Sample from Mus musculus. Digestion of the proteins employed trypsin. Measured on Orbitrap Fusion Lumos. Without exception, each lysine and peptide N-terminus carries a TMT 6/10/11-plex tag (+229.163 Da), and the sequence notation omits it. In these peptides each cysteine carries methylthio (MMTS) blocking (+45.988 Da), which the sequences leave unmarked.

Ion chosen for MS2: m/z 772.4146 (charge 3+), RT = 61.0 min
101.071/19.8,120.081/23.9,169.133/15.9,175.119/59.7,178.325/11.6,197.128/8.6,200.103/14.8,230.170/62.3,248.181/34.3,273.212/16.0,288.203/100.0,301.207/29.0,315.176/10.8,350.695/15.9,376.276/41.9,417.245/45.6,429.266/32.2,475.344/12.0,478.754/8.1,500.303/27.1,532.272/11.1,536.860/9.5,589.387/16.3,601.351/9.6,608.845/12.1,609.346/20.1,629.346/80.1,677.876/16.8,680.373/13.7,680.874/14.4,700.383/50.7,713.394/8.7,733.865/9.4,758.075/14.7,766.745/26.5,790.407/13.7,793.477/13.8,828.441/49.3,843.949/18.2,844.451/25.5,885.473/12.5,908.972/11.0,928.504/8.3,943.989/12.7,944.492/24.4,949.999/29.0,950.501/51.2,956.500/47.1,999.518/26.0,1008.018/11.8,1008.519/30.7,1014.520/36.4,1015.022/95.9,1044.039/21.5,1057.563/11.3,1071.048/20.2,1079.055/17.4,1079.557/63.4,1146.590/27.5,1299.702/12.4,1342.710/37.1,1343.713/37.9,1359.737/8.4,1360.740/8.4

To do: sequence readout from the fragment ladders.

The precursor has m/z 772.4146 and charge 3+, which gives a neutral mass of 2314.222 Da.

The y-ion series, read from the C-terminus, with a start of 19.018 (water plus a proton):
y1 175.119: +156.101 = R
y2 288.203: +113.084 = L/I
y3 417.245: +129.042 = E
y4 532.272: +115.027 = D
y ion 1359.737: +827.465 = an unresolved gap
Interval from the last y ion to the full peptide (MH+): 955.49 = an unresolved gap

The b ions, taken from the N-terminus, build up from a proton (1.007):
b1 301.207: +300.200 = A with the terminal +229.16
b2 429.266: +128.059 = Q
b3 500.303: +71.037 = A
b4 629.346: +129.043 = E
b5 700.383: +71.037 = A
b6 828.441: +128.058 = Q
b7 956.500: +128.059 = Q

That gives AQAEAQQ<827.465>DELR; these steps do not settle the rest. Mass does not tell L from I, so L stands for either.

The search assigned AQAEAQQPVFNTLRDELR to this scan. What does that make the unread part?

827.465 Da is PVFNTLR, whose residues add up to 827.465.
Whole peptide: calculated 2314.223 Da, measured 2314.222.

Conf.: almost certain
Fragment assignments:
101.07 → imm(Q)
120.08 → imm(F)
169.13 → internal PV-28
175.12 → y1
197.13 → internal PV
200.10 → internal QA
230.17 → cleaved tag
273.21 → a1
288.20 → y2
301.21 → b1
417.25 → y3
429.27 → b2
500.30 → b3
532.27 → y4
601.35 → a4
629.35 → b4
680.37 → y11^2
680.87 → y11^2+i
700.38 → b5
766.75 → parent-17^3
828.44 → b6
843.95 → y14^2
844.45 → y14^2+i
885.47 → y7-17
928.50 → a7
943.99 → y16^2
944.49 → y16^2+i
950.00 → b15^2
950.50 → b15^2+i
956.50 → b7
999.52 → y8-17
1008.02 → y17^2
1014.52 → b16^2
1146.59 → y9-17
1342.71 → y11-17
1343.71 → y11-17+i
1359.74 → y11
1360.74 → y11+i